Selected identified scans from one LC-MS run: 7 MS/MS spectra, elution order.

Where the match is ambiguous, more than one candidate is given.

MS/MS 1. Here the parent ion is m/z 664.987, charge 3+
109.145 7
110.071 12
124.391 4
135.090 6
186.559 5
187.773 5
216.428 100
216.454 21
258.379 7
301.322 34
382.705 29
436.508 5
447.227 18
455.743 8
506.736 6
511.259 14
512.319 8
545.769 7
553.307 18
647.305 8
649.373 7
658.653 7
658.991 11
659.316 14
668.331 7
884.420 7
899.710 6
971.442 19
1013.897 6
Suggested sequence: ERLLHDEQSTDDSRYK with an M+1 precursor [0.99]
Molecular formula: C82H130N26O32
Peak assignments:
109.145 7 unassigned
110.071 12 imm(H)
124.391 4 unassigned
135.090 6 unassigned
186.559 5 unassigned
187.773 5 unassigned
216.428 100 unassigned
216.454 21 unassigned
258.379 7 unassigned
301.322 34 unassigned
382.705 29 b6 2+
436.508 5 unassigned
447.227 18 b7 2+
455.743 8 unassigned
506.736 6 unassigned
511.259 14 b8 2+
512.319 8 b4
545.769 7 b9-H2O 2+
553.307 18 y4
647.305 8 unassigned
649.373 7 b5
658.653 7 p-H2O 3+
658.991 11 p-H2O 3+ isotope
659.316 14 unassigned
668.331 7 y5
884.420 7 y7
899.710 6 unassigned
971.442 19 y8
1013.897 6 unassigned

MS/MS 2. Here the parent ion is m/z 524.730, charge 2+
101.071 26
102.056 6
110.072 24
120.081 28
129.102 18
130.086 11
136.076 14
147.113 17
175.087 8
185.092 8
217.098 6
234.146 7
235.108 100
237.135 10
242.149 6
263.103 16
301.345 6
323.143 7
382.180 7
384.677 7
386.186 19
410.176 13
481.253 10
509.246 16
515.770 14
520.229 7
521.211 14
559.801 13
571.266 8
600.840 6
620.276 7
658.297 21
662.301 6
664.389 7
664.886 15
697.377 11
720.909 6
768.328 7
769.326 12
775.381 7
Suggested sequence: DFQSGQHVM [0.98]
Molecular formula: C44H65N13O15S
Peak assignments:
101.071 26 imm(Q)
102.056 6 unassigned
110.072 24 imm(H)
120.081 28 imm(F)
129.102 18 unassigned
130.086 11 unassigned
136.076 14 unassigned
147.113 17 unassigned
175.087 8 unassigned
185.092 8 unassigned
217.098 6 unassigned
234.146 7 unassigned
235.108 100 a2
237.135 10 int(HV)
242.149 6 unassigned
263.103 16 b2
301.345 6 unassigned
323.143 7 unassigned
382.180 7 unassigned
384.677 7 y7-H2O 2+
386.186 19 y3
410.176 13 int(SGQH)
481.253 10 unassigned
509.246 16 unassigned
515.770 14 unassigned
520.229 7 unassigned
521.211 14 unassigned
559.801 13 unassigned
571.266 8 y5
600.840 6 unassigned
620.276 7 unassigned
658.297 21 y6
662.301 6 unassigned
664.389 7 unassigned
664.886 15 unassigned
697.377 11 unassigned
720.909 6 unassigned
768.328 7 unassigned
769.326 12 y7-NH3
775.381 7 unassigned

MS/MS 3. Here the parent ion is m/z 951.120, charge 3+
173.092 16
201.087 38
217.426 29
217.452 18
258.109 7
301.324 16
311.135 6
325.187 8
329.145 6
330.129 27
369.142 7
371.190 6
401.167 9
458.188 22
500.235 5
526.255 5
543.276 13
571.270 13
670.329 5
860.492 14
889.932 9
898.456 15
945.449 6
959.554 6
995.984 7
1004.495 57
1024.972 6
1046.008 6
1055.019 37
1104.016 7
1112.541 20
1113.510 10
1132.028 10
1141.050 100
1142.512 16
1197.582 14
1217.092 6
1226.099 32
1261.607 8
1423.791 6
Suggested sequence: AEEAGIGDTPN(+0.98)QEDQAAGHVTQARVASK [0.90]
Molecular formula: C116H187N37O47
Peak assignments:
173.092 16 a2
201.087 38 b2
217.426 29 unassigned
217.452 18 unassigned
258.109 7 int(QE)
301.324 16 unassigned
311.135 6 unassigned
325.187 8 unassigned
329.145 6 unassigned
330.129 27 b3
369.142 7 unassigned
371.190 6 int(EAGI)
401.167 9 b4
458.188 22 b5
500.235 5 unassigned
526.255 5 unassigned
543.276 13 a6
571.270 13 b6
670.329 5 unassigned
860.492 14 y8
889.932 9 y17-NH3 2+
898.456 15 y17 2+
945.449 6 p-NH3 3+
959.554 6 y9
995.984 7 y19-NH3 2+
1004.495 57 y19 2+
1024.972 6 unassigned
1046.008 6 y20-H2O 2+
1055.019 37 y20 2+
1104.016 7 y21-NH3 2+
1112.541 20 y21 2+
1113.510 10 unassigned
1132.028 10 y22-H2O 2+
1141.050 100 y22 2+
1142.512 16 unassigned
1197.582 14 y23 2+
1217.092 6 y24-H2O 2+
1226.099 32 y24 2+
1261.607 8 y25 2+
1423.791 6 y14

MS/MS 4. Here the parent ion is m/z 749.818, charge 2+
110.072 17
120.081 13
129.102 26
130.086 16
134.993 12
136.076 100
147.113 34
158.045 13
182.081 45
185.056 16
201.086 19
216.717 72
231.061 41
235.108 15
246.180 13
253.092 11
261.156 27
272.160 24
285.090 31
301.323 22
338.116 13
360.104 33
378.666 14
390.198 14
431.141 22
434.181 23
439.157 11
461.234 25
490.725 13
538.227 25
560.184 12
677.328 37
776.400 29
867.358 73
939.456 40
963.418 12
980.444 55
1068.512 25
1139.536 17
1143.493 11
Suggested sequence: N(+0.98)DEAEYVCIAENK [0.98]
Molecular formula: C62H95N15O26S
Peak assignments:
110.072 17 unassigned
120.081 13 unassigned
129.102 26 y1-H2O
130.086 16 y1-NH3
134.993 12 unassigned
136.076 100 imm(Y)
147.113 34 y1
158.045 13 unassigned
182.081 45 unassigned
185.056 16 unassigned
201.086 19 int(EA)
216.717 72 unassigned
231.061 41 b2
235.108 15 unassigned
246.180 13 unassigned
253.092 11 unassigned
261.156 27 y2
272.160 24 unassigned
285.090 31 unassigned
301.323 22 unassigned
338.116 13 unassigned
360.104 33 b3
378.666 14 unassigned
390.198 14 y3
431.141 22 b4
434.181 23 unassigned
439.157 11 unassigned
461.234 25 y4
490.725 13 unassigned
538.227 25 unassigned
560.184 12 b5
677.328 37 y6
776.400 29 y7
867.358 73 unassigned
939.456 40 y8
963.418 12 unassigned
980.444 55 unassigned
1068.512 25 y9
1139.536 17 y10
1143.493 11 unassigned

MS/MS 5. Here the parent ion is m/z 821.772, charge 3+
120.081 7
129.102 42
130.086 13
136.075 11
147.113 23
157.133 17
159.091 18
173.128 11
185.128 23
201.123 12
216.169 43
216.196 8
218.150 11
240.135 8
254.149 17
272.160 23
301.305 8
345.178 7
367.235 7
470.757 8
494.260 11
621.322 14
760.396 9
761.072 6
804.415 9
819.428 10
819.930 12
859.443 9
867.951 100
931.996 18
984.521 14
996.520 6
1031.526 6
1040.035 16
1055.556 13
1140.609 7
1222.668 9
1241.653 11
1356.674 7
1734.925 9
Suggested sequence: LASLSEKPPAIDWAYYRANVAK [0.99]
Molecular formula: C114H175N29O32
Peak assignments:
120.081 7 unassigned
129.102 42 y1-H2O
130.086 13 y1-NH3
136.075 11 imm(Y)
147.113 23 y1
157.133 17 a2
159.091 18 imm(W)
173.128 11 unassigned
185.128 23 b2
201.123 12 y2-NH3
216.169 43 unassigned
216.196 8 unassigned
218.150 11 y2
240.135 8 unassigned
254.149 17 b3-H2O
272.160 23 b3
301.305 8 unassigned
345.178 7 int(SEK)
367.235 7 b4-H2O
470.757 8 unassigned
494.260 11 int(PPAID)
621.322 14 y10 2+
760.396 9 y20 3+
761.072 6 unassigned
804.415 9 unassigned
819.428 10 y14 2+
819.930 12 y14 2+ isotope
859.443 9 y15-NH3 2+
867.951 100 y15 2+
931.996 18 y16 2+
984.521 14 y8
996.520 6 y17 2+
1031.526 6 y18-NH3 2+
1040.035 16 y18 2+
1055.556 13 y9
1140.609 7 unassigned
1222.668 9 b12
1241.653 11 y10
1356.674 7 y11
1734.925 9 unassigned

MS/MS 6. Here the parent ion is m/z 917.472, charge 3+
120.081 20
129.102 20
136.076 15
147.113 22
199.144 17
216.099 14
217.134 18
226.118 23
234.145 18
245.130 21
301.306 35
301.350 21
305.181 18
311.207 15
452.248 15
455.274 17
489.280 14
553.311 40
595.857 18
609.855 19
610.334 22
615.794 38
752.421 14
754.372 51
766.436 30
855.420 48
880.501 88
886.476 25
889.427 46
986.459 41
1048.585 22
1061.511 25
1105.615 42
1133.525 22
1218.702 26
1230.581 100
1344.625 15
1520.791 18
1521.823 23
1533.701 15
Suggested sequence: LGQRPLSQPAGISTNPFMTGSSAFASK [0.99]
Molecular formula: C120H192N34O38S
Peak assignments:
120.081 20 imm(F)
129.102 20 y1-H2O
136.076 15 unassigned
147.113 22 y1
199.144 17 unassigned
216.099 14 int(SQ)
217.134 18 int(PF-CO)
226.118 23 int(QP)
234.145 18 y2
245.130 21 int(PF)
301.306 35 unassigned
301.350 21 unassigned
305.181 18 y3
311.207 15 unassigned
452.248 15 y4
455.274 17 b4
489.280 14 b9 2+
553.311 40 b11 2+
595.857 18 unassigned
609.855 19 b12 2+
610.334 22 unassigned
615.794 38 y12 2+
752.421 14 unassigned
754.372 51 y8
766.436 30 unassigned
855.420 48 y9
880.501 88 b8
886.476 25 unassigned
889.427 46 unassigned
986.459 41 y10
1048.585 22 b10
1061.511 25 unassigned
1105.615 42 b11
1133.525 22 y11
1218.702 26 b12
1230.581 100 y12
1344.625 15 y13
1520.791 18 unassigned
1521.823 23 unassigned
1533.701 15 unassigned

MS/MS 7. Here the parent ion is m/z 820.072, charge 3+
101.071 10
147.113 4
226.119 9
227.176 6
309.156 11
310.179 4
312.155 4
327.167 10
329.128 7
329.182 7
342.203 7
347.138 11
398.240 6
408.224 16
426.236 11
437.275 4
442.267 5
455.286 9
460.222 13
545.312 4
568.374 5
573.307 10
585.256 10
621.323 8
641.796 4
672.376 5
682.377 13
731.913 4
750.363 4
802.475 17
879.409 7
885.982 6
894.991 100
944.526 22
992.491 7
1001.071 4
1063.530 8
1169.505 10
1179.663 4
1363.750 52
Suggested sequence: SNEHVTESVADLLALEEPVDYK [0.90]
Molecular formula: C107H168N26O40
Peak assignments:
101.071 10 unassigned
147.113 4 y1
226.119 9 unassigned
227.176 6 unassigned
309.156 11 unassigned
310.179 4 y2
312.155 4 unassigned
327.167 10 unassigned
329.128 7 unassigned
329.182 7 unassigned
342.203 7 unassigned
347.138 11 unassigned
398.240 6 unassigned
408.224 16 unassigned
426.236 11 unassigned
437.275 4 unassigned
442.267 5 unassigned
455.286 9 unassigned
460.222 13 unassigned
545.312 4 unassigned
568.374 5 unassigned
573.307 10 unassigned
585.256 10 b11 2+
621.323 8 y5
641.796 4 b12 2+
672.376 5 unassigned
682.377 13 unassigned
731.913 4 unassigned
750.363 4 y6
802.475 17 unassigned
879.409 7 y7
885.982 6 unassigned
894.991 100 unassigned
944.526 22 unassigned
992.491 7 y8
1001.071 4 unassigned
1063.530 8 y9
1169.505 10 b11
1179.663 4 unassigned
1363.750 52 unassigned

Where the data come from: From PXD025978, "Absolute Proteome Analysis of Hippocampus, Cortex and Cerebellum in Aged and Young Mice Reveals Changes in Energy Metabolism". The sample was prepared from Mus musculus. Sample details: strain: C57BL/10J; extract: SDS lysate, MED FASP LysC and trypsin digest. The digestion used trypsin. Instrument: Q Exactive HF, HCD.